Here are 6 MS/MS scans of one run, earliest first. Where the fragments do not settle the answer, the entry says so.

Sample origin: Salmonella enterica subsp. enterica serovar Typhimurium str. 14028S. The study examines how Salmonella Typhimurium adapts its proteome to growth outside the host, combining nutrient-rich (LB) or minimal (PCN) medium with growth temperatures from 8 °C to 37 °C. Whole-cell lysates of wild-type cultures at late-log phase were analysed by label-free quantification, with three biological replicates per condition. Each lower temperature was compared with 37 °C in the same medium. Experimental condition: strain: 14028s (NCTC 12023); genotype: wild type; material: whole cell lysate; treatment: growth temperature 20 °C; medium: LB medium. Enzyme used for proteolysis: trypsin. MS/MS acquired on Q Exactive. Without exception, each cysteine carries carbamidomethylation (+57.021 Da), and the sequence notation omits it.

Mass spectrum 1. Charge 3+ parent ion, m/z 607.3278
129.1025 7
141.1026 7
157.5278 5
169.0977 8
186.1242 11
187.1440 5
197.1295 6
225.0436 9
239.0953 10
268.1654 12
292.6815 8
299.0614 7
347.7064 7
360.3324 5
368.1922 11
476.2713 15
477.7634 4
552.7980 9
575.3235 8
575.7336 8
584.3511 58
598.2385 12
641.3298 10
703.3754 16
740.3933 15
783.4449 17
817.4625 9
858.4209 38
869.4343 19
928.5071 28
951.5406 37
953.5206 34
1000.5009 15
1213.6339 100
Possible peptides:
1) GESKAPAVEPAAQPALGAR, 0.90
Monoisotopic mass: 1818.9588 Da | Neutral mass: 1818.962 Da | Stretches of unproven order: G1-E2, S3-A7, P10-A11, A12-Q13, P14-R19
Peaks accounted for: 268.1654 (PAV internal) | 292.6815 (y6^2) | 368.1922 (PAAQ internal) | 476.2713 (y10^2) | 584.3511 (y6) | 641.3298 (b7) | 740.3933 (b8) | 783.4449 (y8) | 817.4625 (y17^2) | 869.4343 (b9) | 951.5406 (y10)

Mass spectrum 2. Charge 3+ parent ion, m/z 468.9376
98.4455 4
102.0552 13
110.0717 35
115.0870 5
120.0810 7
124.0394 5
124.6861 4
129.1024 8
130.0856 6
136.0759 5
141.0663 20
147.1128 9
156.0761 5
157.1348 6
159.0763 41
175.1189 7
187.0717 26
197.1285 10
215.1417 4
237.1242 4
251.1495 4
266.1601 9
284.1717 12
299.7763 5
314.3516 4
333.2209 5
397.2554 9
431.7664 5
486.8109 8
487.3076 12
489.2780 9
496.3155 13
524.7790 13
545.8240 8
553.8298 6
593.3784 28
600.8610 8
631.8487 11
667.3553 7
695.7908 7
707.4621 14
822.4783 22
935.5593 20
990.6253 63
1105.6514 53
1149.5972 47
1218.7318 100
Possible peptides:
1) GEIDQRLPVLHK, 0.99
Monoisotopic mass: 1403.7885 Da | Neutral mass: 1403.791 Da | Stretches of unproven order: G1-E2, Q5-L7, P8-V9
Peaks accounted for: 102.0552 (Imm-E) | 110.0717 (Imm-H) | 129.1024 (y1-H2O) | 130.0856 (y1-NH3) | 147.1128 (y1) | 159.0763 (a2) | 187.0717 (b2) | 197.1285 (PV internal) | 251.1495 (LH internal) | 266.1601 (y2-H2O) | 284.1717 (y2) | 397.2554 (y3) | 487.3076 (y8-NH3^2) | 593.3784 (y5) | 600.8610 (y10-H2O^2) | 990.6253 (y8) | 1105.6514 (y9) | 1218.7318 (y10)

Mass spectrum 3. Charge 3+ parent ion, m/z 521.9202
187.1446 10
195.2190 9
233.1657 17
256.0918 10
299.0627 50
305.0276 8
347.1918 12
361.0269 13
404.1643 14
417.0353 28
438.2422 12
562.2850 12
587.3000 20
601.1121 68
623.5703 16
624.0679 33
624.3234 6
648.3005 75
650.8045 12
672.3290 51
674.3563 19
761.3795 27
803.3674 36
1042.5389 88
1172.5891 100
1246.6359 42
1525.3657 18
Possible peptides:
1) CRIGANMIWDAEK, 0.90
Monoisotopic mass: 1562.7334 Da | Neutral mass: 1562.739 Da | Stretches of unproven order: C1-N6, W9-D10, A11-K13
Peaks accounted for: 347.1918 (y3) | 648.3005 (y5) | 672.3290 (b6) | 761.3795 (y6) | 803.3674 (b7)

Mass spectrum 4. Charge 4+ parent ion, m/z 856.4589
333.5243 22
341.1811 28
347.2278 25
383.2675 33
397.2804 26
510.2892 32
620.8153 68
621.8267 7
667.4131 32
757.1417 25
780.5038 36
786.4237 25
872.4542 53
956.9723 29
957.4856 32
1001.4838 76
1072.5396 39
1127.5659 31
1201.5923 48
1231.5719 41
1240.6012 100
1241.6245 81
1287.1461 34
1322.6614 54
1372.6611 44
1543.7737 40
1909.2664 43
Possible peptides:
1) ILVAVGNIAGISSVDDQVKTTTPAAESQFYTVK, 0.90
Monoisotopic mass: 3421.7981 Da | Neutral mass: 3421.806 Da | Stretches of unproven order: I1-A4, V5-G6, A9-I11, S12-K19, P23-A24, S27-F29, T31-K33
Peaks accounted for: 341.1811 (TPAA internal) | 347.2278 (y3) | 383.2675 (LVAV internal) | 397.2804 (b4) | 510.2892 (y4) | 620.8153 (y11^2) | 667.4131 (b7) | 780.5038 (b8) | 872.4542 (y7) | 957.4856 (y27^3) | 1001.4838 (y8) | 1072.5396 (y9) | 1201.5923 (y22^2) | 1240.6012 (y11) | 1543.7737 (y14)

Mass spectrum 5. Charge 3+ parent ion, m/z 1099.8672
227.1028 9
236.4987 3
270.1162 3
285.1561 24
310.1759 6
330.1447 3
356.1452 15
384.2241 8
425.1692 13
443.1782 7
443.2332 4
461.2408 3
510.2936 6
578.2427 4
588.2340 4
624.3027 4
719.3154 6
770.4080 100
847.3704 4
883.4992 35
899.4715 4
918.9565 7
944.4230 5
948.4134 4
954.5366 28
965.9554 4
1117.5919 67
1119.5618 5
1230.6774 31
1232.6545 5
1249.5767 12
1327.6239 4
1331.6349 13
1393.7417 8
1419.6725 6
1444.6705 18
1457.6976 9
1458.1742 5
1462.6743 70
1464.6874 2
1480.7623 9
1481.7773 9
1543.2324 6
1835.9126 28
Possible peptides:
1) NVAVFDTAFHQTMPEESYLYALPYSLYK, 0.90
Monoisotopic mass: 3296.5740 Da | Neutral mass: 3296.580 Da | Stretches of unproven order: N1-A3, F5-T12, P14-E16, P23-Y24, S25-L26, Y27-K28
Peaks accounted for: 227.1028 (PE internal) | 285.1561 (b3) | 310.1759 (y2) | 356.1452 (PEE internal) | 384.2241 (b4) | 443.1782 (PEES internal) | 461.2408 (LPYS internal) | 510.2936 (y4) | 624.3027 (PYSLY internal) | 770.4080 (y6) | 883.4992 (y7) | 944.4230 (b17-NH3^2) | 954.5366 (y8) | 1117.5919 (y9) | 1230.6774 (y10) | 1331.6349 (b12) | 1393.7417 (y11) | 1444.6705 (b13-H2O) | 1457.6976 (y24^2) | 1462.6743 (b13) | 1480.7623 (y12) | 1481.7773 (y12 M+1) | 1835.9126 (y15)

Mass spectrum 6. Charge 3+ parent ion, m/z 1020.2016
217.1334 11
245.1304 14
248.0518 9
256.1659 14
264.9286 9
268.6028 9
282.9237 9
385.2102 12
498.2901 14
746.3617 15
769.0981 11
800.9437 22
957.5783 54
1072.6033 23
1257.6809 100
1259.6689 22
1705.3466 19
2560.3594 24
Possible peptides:
1) AIALEPDLIMFDEPFVGQDPITMGVLVK, 0.60
Neutral mass: 3057.583 Da
Peaks accounted for: 245.1304 (IM internal) | 256.1659 (b3) | 498.2901 (b5) | 800.9437 (y15^2) | 957.5783 (y9) | 1072.6033 (y10) | 1257.6809 (y12)